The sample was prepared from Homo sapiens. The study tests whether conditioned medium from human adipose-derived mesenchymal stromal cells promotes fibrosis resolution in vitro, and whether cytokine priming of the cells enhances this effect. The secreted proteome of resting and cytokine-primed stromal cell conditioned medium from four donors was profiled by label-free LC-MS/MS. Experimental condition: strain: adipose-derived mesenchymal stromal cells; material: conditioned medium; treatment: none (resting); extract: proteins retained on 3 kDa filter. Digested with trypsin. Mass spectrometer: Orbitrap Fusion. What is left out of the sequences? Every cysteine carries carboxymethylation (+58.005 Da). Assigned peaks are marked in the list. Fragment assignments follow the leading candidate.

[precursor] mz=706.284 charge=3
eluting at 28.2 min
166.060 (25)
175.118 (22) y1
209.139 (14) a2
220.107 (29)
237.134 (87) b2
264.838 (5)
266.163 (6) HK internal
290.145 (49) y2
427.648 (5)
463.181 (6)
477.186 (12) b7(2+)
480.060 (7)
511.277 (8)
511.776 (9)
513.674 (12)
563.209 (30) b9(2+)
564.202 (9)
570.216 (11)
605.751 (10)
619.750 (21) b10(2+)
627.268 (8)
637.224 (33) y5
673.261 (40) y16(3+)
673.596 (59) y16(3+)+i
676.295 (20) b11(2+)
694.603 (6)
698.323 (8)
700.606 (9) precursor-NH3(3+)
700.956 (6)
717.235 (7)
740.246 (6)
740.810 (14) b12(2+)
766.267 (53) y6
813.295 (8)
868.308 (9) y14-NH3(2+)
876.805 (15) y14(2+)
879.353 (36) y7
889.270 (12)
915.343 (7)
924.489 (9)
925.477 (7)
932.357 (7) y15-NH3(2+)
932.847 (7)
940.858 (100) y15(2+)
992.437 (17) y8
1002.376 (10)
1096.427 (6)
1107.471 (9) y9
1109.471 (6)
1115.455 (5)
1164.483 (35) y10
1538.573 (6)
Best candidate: VHKECCHGDLLECADDR - 99%
PTMs: only the fixed ones
Chemical formula: C83H129N25O34S3
Calculated monoisotopic mass: 2115.8296 Da
Bond coverage: 11 of 16
Taxon: Bos taurus
Precursor neutral mass: 2115.830 Da